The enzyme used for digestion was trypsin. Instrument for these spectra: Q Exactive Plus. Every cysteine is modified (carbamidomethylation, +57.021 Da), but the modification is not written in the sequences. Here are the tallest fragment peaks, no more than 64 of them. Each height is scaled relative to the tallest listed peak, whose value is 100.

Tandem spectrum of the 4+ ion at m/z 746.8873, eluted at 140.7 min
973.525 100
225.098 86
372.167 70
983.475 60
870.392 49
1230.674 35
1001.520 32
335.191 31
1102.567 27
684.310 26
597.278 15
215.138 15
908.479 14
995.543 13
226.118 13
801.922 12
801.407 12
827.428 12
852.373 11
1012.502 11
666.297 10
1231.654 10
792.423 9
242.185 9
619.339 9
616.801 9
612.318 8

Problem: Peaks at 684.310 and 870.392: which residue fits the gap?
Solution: The peaks are 186.082 apart, matching tryptophan (W) with residue mass 186.079.

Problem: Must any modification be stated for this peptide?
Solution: No, there is none to report.

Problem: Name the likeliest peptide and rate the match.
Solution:
#1 SHFPQSWLWTIEELKEPEKNGISTK [99%]

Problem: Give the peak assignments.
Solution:
| m/z | ion |
|---|---|
| 215.138 | internal TI |
| 225.098 | b2 |
| 226.118 | internal PQ |
| 242.185 | internal LK |
| 335.191 | y3 |
| 372.167 | b3 |
| 597.278 | b5 |
| 619.339 | y6 |
| 666.297 | b6-H2O |
| 684.310 | b6 |
| 792.423 | y14-H2O++ |
| 801.407 | y14++ |
| 827.428 | b20+++ |
| 852.373 | b7-H2O |
| 870.392 | b7 |
| 908.479 | y16++ |
| 973.525 | y9 |
| 983.475 | b8 |
| 1001.520 | y17++ |
| 1102.567 | y10 |
| 1230.674 | y11 |

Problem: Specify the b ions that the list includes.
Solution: b2, b3, b5, b6, b7, b8 and b20.

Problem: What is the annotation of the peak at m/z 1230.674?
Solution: Ion y11 is the peak at m/z 1230.674: the last 11 residues (KEPEKNGISTK), charge 1+.